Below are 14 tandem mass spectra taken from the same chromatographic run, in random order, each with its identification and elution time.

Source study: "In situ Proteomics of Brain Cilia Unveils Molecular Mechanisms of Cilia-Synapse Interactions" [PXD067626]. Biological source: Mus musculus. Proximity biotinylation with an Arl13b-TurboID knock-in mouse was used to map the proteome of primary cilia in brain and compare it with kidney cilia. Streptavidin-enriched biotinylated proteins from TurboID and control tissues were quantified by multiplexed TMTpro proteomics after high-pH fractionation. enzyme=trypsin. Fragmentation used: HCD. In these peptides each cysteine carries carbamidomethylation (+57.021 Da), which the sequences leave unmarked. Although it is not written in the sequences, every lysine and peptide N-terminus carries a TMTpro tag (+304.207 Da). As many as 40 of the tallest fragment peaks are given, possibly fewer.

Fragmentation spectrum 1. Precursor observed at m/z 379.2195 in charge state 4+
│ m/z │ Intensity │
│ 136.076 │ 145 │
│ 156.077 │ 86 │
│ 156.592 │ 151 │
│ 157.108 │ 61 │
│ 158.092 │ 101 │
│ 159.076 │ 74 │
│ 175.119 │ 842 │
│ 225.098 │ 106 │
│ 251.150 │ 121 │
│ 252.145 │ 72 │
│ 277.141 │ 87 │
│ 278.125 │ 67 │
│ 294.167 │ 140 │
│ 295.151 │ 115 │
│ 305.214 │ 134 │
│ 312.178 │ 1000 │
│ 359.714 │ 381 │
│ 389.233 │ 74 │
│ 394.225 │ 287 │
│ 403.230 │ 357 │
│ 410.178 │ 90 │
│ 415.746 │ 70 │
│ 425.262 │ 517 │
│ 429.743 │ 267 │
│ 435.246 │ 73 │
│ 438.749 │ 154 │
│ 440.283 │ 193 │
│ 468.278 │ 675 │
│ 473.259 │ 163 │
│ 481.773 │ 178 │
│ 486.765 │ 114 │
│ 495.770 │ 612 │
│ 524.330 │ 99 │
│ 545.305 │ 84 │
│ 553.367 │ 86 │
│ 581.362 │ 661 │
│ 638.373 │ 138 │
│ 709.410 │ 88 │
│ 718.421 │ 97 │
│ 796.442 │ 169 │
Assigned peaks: 175.119 y1, 312.178 y2, 156.592 y2^2, 425.262 y3, 524.330 y4, 638.373 y5, 709.410 y6, 796.442 y7, 468.278 b1, 581.362 b2, 718.421 b3, 359.714 b3^2, 403.230 b4^2, 438.749 b5^2, 495.770 b6^2, 545.305 b7^2, 157.108 y1-H2O, 158.092 y1-NH3, 294.167 y2-H2O, 295.151 y2-NH3, 394.225 b4-H2O^2, 429.743 b5-H2O^2, 486.765 b6-H2O^2, 440.283 a1, 553.367 a2, 159.076 internal-SA, 225.098 internal-HS, 251.150 internal-IH, 410.178 internal-HSAN, 136.076 imm Y, 305.214 whole tag
Ranking:
- YIHSANVLHR (0.99)
Retention time: 29.5 min

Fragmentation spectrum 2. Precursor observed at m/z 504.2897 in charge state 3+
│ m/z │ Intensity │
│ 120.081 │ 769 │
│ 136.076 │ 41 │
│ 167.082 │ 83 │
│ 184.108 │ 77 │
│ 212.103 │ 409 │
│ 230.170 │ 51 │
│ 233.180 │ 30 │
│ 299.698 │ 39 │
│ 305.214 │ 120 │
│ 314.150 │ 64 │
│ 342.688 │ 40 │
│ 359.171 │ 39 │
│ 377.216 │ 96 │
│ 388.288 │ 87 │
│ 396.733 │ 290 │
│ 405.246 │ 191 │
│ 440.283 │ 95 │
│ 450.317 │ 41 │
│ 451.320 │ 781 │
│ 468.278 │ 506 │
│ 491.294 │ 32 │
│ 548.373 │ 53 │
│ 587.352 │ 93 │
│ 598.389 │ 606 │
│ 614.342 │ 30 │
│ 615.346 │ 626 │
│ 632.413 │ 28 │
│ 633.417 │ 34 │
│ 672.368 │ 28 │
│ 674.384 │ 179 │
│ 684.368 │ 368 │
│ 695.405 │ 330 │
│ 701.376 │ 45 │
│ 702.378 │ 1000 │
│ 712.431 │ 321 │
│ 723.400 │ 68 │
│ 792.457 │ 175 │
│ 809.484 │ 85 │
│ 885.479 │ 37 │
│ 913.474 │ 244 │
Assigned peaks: 451.320 y1, 598.389 y2, 299.698 y2^2, 712.431 y3, 809.484 y4, 405.246 y4^2, 468.278 b1, 615.346 b2, 702.378 b3, 913.474 b5, 695.405 y3-NH3, 792.457 y4-NH3, 396.733 y4-NH3^2, 684.368 b3-H2O, 440.283 a1, 587.352 a2, 674.384 a3, 885.479 a5, 184.108 internal-PN-CO, 212.103 internal-PN, 359.171 internal-PNF, 120.081 imm F, 136.076 imm Y, 305.214 whole tag
Ranking:
- YFSPNFK (0.99)
Retention time: 62.4 min

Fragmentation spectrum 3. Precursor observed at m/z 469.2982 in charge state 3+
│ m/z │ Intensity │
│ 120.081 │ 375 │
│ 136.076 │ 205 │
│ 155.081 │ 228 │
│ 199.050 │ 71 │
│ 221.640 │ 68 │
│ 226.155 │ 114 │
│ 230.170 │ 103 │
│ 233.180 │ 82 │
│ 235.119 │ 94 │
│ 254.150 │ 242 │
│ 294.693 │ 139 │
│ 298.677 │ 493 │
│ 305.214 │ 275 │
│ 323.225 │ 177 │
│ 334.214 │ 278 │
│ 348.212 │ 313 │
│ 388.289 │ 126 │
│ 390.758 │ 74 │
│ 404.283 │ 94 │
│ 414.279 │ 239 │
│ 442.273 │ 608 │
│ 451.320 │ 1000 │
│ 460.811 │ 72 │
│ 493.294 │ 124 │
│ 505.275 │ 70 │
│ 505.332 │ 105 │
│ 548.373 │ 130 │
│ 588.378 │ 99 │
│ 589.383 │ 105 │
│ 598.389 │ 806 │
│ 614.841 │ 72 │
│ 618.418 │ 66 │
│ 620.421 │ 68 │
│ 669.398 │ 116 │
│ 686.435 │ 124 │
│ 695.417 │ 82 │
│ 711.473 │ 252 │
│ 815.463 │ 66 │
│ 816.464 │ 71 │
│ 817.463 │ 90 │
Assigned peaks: 451.320 y1, 598.389 y2, 711.473 y3, 442.273 b1, 221.640 b1^2, 298.677 b3^2, 695.417 b4, 348.212 b4^2, 414.279 a1, 155.081 internal-PG, 254.150 internal-PGV, 120.081 imm F, 305.214 whole tag
Ranking:
- HPGVIFK (0.98)
Retention time: 39.9 min

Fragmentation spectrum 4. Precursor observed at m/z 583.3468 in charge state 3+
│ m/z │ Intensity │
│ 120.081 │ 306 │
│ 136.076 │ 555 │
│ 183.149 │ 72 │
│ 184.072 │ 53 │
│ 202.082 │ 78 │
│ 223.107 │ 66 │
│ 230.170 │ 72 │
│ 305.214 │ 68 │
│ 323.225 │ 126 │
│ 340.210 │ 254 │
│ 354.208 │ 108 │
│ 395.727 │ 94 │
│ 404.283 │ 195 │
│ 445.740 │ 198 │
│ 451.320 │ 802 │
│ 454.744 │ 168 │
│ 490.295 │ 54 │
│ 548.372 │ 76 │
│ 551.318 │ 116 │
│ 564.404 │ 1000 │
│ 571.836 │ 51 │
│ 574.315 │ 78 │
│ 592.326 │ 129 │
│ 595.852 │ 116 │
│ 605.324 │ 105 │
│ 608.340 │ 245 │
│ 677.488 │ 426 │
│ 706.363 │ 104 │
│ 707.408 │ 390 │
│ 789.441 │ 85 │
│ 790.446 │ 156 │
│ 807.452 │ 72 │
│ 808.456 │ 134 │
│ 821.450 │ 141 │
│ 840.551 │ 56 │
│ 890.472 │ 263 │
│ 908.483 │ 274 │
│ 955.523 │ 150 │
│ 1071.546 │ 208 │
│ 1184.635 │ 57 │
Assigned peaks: 451.320 y1, 564.404 y2, 677.488 y3, 840.551 y4, 404.283 b1, 551.318 b2, 608.340 b3, 707.408 b4, 821.450 b5, 908.483 b6, 1071.546 b7, 1184.635 b8, 890.472 b6-H2O, 184.072 internal-NS-H2O, 202.082 internal-NS, 136.076 imm Y, 305.214 whole tag
Ranking:
- VM(+15.99)GVNSYILK (0.99)
Retention time: 65.1 min

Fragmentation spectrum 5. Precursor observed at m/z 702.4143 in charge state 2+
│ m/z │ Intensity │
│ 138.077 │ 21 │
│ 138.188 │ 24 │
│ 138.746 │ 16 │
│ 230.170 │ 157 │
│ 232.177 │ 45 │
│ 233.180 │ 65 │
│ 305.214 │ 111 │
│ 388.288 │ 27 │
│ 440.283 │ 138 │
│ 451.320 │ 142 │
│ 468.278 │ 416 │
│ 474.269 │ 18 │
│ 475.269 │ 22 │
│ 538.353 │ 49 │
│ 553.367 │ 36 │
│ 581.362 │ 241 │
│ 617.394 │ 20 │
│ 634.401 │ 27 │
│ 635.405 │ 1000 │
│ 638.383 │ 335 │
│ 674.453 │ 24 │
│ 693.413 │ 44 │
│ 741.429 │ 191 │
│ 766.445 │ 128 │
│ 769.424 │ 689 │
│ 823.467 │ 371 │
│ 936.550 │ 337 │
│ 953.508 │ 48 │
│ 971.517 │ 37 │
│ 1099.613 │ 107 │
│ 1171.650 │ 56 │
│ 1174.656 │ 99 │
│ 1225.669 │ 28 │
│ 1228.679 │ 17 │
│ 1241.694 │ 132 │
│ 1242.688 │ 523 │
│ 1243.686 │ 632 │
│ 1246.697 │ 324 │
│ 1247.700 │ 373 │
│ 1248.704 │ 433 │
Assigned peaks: 451.320 y1, 538.353 y2, 635.405 y3, 766.445 y4, 823.467 y5, 936.550 y6, 468.278 b1, 581.362 b2, 638.383 b3, 769.424 b4, 953.508 b6, 617.394 y3-H2O, 440.283 a1, 553.367 a2, 741.429 a4, 693.413 p-H2O^2, 305.214 whole tag
Ranking:
- YLGMPSK (0.99)
Retention time: 52.2 min

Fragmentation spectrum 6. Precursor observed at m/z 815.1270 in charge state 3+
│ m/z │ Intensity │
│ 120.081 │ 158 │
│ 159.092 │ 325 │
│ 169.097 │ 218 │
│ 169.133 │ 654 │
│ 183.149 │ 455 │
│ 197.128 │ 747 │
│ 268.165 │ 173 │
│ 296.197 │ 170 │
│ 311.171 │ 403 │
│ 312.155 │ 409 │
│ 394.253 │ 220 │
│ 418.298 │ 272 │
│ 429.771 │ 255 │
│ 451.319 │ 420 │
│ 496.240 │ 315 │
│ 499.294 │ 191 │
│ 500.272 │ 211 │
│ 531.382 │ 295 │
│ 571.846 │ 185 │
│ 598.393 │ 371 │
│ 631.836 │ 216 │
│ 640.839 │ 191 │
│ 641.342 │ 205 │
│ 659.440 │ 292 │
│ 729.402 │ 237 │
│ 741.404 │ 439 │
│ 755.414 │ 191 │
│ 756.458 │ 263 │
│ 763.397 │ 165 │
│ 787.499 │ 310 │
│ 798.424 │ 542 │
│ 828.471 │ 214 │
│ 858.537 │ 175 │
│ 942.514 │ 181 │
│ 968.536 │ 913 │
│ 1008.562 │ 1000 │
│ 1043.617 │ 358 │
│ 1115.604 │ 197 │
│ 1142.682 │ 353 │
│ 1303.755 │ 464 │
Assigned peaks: 451.319 y1, 598.393 y2, 756.458 y4, 968.536 y6, 1115.604 y7, 418.298 b1, 531.382 b2, 659.440 b3, 787.499 b4, 858.537 b5, 1043.617 b7, 1142.682 b8, 120.081 imm F, 159.092 imm W
Ranking:
- IIQQAGQVWFPDSAFK (0.99)
Retention time: 80.2 min

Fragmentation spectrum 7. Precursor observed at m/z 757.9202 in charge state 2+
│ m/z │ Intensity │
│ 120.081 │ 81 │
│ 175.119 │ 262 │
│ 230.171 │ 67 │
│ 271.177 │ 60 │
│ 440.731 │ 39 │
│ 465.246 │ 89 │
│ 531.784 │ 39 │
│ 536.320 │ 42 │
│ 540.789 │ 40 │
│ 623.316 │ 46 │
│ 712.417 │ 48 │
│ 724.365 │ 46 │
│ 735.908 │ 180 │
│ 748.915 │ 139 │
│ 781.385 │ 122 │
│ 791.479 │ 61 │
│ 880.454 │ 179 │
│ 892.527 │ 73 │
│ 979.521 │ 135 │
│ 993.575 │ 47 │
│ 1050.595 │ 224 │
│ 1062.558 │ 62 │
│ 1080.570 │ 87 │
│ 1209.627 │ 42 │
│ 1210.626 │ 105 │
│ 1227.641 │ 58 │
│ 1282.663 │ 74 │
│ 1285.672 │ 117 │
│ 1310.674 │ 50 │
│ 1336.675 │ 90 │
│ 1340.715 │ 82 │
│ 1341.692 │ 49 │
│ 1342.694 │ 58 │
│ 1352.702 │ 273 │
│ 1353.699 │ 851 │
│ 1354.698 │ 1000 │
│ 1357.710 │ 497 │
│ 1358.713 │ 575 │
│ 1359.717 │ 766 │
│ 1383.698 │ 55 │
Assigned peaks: 175.119 y1, 536.320 y4, 791.479 y7, 892.527 y8, 993.575 y9, 1050.595 y10, 465.246 b1, 623.316 b3, 724.365 b4, 781.385 b5, 880.454 b6, 979.521 b7, 1080.570 b8, 1227.641 b9, 1340.715 b10, 271.177 y2-NH3, 1062.558 b8-H2O, 1209.627 b9-H2O, 748.915 p-H2O^2, 120.081 imm F
Ranking:
- CGTTGVVTFIR (0.99)
Retention time: 54.7 min

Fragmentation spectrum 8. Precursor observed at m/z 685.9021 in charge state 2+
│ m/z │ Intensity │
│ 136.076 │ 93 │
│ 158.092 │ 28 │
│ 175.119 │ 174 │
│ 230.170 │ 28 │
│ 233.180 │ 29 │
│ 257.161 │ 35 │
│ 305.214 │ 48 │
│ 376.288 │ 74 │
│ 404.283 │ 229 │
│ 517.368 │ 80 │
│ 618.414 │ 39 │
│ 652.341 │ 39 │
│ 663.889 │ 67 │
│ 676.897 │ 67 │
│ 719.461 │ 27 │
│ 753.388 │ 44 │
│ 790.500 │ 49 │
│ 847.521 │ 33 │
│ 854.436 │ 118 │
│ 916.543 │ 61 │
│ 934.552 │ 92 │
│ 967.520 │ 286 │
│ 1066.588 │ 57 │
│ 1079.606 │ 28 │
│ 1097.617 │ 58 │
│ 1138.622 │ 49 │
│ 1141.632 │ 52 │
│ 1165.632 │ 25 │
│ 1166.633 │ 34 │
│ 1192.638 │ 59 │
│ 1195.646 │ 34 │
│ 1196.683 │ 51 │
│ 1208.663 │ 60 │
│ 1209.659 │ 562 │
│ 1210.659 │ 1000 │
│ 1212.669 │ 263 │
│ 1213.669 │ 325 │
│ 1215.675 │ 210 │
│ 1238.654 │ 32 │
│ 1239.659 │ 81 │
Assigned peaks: 175.119 y1, 652.341 y6, 753.388 y7, 854.436 y8, 967.520 y9, 404.283 b1, 517.368 b2, 618.414 b3, 719.461 b4, 790.500 b5, 847.521 b6, 934.552 b7, 1097.617 b8, 1196.683 b9, 158.092 y1-NH3, 257.161 y2-NH3, 916.543 b7-H2O, 1079.606 b8-H2O, 376.288 a1, 676.897 p-H2O^2, 136.076 imm Y, 305.214 whole tag
Ranking:
- VLTTAGSYVR (0.99)
Retention time: 48.7 min

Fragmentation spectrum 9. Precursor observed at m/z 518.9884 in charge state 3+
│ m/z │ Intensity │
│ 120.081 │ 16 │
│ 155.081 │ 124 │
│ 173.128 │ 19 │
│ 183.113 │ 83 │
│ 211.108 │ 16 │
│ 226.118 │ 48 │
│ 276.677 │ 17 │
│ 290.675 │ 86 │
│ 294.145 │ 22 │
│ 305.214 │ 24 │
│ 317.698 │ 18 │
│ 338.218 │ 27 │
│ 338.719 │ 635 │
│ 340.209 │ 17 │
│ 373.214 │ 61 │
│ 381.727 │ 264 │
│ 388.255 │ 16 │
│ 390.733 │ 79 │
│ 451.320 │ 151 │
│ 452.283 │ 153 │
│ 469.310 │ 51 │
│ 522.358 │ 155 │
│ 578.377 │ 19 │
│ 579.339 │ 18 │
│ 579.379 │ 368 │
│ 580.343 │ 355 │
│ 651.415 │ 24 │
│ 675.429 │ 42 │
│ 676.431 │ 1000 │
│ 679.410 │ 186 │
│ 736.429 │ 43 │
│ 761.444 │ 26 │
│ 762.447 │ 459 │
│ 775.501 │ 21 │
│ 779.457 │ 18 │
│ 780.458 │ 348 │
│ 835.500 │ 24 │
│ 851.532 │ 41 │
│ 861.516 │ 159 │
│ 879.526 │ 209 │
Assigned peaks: 451.320 y1, 522.358 y2, 579.379 y3, 676.431 y4, 338.719 y4^2, 775.501 y5, 388.255 y5^2, 452.283 b1, 580.343 b2, 679.410 b3, 780.458 b4, 879.526 b5, 762.447 b4-H2O, 861.516 b5-H2O, 651.415 a3, 851.532 a5, 155.081 internal-PG, 226.118 internal-PGA, 120.081 imm F, 305.214 whole tag
Ranking:
- FQVTVPGAK (0.99)
Retention time: 62.0 min

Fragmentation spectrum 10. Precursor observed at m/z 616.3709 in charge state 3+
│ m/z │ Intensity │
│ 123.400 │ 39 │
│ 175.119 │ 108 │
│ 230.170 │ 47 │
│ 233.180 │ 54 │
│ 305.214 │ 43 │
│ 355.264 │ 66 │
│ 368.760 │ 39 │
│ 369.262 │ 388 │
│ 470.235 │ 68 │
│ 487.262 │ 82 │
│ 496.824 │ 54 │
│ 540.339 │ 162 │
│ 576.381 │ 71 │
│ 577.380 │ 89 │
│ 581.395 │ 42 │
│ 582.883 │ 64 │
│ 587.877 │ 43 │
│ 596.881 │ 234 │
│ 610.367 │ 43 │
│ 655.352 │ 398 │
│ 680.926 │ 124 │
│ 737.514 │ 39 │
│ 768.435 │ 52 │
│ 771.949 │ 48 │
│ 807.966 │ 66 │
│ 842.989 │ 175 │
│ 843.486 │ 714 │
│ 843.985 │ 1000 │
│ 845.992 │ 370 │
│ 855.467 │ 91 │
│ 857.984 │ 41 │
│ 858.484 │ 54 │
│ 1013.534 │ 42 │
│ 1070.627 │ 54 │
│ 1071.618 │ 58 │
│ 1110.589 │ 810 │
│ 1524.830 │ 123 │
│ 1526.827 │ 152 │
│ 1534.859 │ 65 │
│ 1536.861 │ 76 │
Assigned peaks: 175.119 y1, 487.262 y5, 655.352 y7, 768.435 y8, 855.467 y9, 1013.534 y11, 1110.589 y12, 737.514 b1, 369.262 b1^2, 496.824 b4^2, 540.339 b5^2, 596.881 b6^2, 680.926 b8^2, 470.235 y5-NH3, 587.877 b6-H2O^2, 610.367 p-H2O^3, 305.214 whole tag
Ranking:
- KPSASLPAPSGAR (0.99)
Retention time: 33.3 min

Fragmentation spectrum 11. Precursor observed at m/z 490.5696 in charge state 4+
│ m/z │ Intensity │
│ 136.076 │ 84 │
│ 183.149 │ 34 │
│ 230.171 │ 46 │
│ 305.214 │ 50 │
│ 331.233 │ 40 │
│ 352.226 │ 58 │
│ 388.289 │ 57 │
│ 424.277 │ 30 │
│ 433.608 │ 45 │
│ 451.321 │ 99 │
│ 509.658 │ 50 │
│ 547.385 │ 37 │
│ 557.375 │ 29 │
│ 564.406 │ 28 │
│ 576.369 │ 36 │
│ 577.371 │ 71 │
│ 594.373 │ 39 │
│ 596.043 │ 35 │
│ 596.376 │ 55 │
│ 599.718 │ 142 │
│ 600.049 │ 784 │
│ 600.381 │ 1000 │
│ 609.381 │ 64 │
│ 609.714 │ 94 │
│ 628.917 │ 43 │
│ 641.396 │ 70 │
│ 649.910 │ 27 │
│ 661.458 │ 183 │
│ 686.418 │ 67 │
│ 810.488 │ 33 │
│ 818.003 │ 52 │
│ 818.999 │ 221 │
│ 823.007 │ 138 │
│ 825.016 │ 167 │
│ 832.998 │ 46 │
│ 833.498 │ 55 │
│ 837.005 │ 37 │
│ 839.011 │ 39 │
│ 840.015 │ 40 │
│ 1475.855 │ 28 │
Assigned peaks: 451.321 y1, 564.406 y2, 661.458 y3, 331.233 y3^2, 547.385 y4^2, 628.917 y5^2, 352.226 b3^2, 649.910 b5^2, 433.608 b5^3, 557.375 b2-NH3, 686.418 b3-NH3, 641.396 b5-NH3^2, 136.076 imm Y, 305.214 whole tag
Ranking:
- RLEYKPIK (0.99)
Retention time: 40.2 min

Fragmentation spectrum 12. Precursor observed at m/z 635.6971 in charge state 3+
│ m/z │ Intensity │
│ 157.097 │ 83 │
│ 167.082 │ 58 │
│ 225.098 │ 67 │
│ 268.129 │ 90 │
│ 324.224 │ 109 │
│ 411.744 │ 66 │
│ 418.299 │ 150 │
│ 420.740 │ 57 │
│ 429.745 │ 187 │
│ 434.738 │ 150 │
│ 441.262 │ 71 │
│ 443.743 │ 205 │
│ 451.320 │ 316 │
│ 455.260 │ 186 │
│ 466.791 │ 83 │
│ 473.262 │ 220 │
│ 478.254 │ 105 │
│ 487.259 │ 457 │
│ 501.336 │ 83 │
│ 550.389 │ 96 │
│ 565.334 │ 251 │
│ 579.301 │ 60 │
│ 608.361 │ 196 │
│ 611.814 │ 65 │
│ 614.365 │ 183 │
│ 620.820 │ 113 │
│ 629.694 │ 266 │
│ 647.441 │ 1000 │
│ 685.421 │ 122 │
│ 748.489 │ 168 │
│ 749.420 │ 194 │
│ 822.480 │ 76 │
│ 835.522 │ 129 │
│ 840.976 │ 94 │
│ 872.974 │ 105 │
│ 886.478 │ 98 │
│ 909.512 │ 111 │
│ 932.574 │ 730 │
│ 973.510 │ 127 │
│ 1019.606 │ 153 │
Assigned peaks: 451.320 y1, 550.389 y2, 647.441 y3, 324.224 y3^2, 748.489 y4, 835.522 y5, 932.574 y6, 466.791 y6^2, 1019.606 y7, 418.299 b1, 565.334 b2, 749.420 b4, 886.478 b5, 443.743 b5^2, 973.510 b6, 487.259 b6^2, 579.301 b8^2, 501.336 b2-CH4SO, 685.421 b4-CH4SO, 822.480 b5-CH4SO, 434.738 b5-H2O^2, 909.512 b6-CH4SO, 478.254 b6-H2O^2, 620.820 b9-H2O^2, 614.365 p-CH4SO^3, 629.694 p-H2O^3, 225.098 internal-SH
Ranking:
- LM(+15.99)PSHSPSTPVK (0.99)
Retention time: 32.4 min

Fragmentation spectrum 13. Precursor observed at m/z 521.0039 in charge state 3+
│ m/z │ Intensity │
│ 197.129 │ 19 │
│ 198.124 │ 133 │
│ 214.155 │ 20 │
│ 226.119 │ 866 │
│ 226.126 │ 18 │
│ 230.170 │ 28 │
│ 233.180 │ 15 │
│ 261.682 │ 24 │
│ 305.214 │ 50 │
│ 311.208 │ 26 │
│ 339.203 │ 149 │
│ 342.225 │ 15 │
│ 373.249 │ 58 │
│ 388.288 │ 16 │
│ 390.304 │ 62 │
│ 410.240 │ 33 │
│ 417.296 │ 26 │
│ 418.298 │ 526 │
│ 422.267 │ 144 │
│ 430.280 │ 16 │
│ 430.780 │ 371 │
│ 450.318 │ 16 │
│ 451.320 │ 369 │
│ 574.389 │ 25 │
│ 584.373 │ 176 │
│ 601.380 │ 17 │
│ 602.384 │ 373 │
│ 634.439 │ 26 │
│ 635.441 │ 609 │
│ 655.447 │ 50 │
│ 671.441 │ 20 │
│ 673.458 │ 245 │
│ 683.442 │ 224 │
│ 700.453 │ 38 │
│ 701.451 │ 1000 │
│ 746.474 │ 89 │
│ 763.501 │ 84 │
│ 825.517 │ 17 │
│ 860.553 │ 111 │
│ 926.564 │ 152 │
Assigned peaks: 451.320 y1, 261.682 y2^2, 635.441 y3, 763.501 y4, 860.553 y5, 430.780 y5^2, 418.298 b1, 602.384 b3, 701.451 b4, 926.564 b6, 746.474 y4-NH3, 422.267 y5-NH3^2, 584.373 b3-H2O, 683.442 b4-H2O, 390.304 a1, 574.389 a3, 673.458 a4, 197.129 internal-VP, 198.124 internal-PQ-CO, 226.119 internal-PQ, 339.203 internal-PQI, 410.240 internal-PQIA, 305.214 whole tag
Ranking:
- LPSVPQIAK (0.99)
Retention time: 68.1 min

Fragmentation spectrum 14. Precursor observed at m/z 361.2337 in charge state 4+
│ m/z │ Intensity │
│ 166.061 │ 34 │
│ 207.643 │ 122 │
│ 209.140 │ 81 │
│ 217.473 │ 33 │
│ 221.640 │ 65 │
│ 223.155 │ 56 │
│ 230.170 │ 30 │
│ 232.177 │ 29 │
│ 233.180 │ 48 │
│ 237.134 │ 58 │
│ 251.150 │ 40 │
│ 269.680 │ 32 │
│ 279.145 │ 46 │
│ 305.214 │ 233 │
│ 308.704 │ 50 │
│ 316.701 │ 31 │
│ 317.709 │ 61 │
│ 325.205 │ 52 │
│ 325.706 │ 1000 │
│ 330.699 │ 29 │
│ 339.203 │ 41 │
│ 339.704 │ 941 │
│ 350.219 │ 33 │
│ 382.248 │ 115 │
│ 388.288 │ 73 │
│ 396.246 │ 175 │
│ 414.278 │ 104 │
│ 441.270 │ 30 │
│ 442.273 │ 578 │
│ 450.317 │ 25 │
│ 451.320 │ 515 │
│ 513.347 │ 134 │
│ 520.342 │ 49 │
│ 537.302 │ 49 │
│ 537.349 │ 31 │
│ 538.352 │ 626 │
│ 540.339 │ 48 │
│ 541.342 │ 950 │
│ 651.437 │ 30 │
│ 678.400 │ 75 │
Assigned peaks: 451.320 y1, 538.352 y2, 269.680 y2^2, 651.437 y3, 442.273 b1, 221.640 b1^2, 541.342 b2, 678.400 b3, 339.704 b3^2, 396.246 b4^2, 520.342 y2-H2O, 317.709 y3-NH3^2, 330.699 b3-H2O^2, 414.278 a1, 513.347 a2, 209.140 internal-VH-CO, 223.155 internal-HL-CO, 237.134 internal-VH, 251.150 internal-HL, 350.219 internal-VHL, 305.214 whole tag
Ranking:
- HVHLLSK (0.99)
Retention time: 38.5 min